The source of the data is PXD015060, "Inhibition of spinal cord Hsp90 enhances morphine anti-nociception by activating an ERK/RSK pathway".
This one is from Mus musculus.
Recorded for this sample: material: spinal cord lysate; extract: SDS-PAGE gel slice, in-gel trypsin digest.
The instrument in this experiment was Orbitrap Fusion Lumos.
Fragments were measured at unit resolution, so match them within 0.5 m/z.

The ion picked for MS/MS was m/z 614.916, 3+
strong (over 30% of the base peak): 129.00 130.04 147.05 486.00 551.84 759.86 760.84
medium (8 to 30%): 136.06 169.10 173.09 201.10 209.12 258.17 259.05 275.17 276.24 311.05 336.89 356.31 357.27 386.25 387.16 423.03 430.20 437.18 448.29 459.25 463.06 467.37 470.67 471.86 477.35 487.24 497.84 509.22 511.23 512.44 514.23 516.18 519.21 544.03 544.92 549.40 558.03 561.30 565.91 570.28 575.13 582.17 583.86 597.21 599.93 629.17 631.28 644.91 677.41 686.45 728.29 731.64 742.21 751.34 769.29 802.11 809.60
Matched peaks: {"y1-H2O+": 129.00, "y1+": 147.05, "b2-NH3+": 169.10, "y2+": 276.24, "b4-H2O+": 430.20, "b4+": 448.29, "b8++": 486.00, "y4+": 519.21, "y5+ or b6-NH3+": 686.45}
Best candidate: KGFDRVST[+79.9663]EGS[+79.9663]DQEK [leaning]; alternatively KGFDRVS[+79.9663]TEGS[+79.9663]DQEK [doubtful]; alternatively KGFDRVS[+79.9663]T[+79.9663]EGSDQEK [doubtful]
Source protein: Peptidyl-glycine alpha-amidating monooxygenase (Pam, P97467)
Protein positions: 942-956
Precursor neutral mass: 1841.726 Da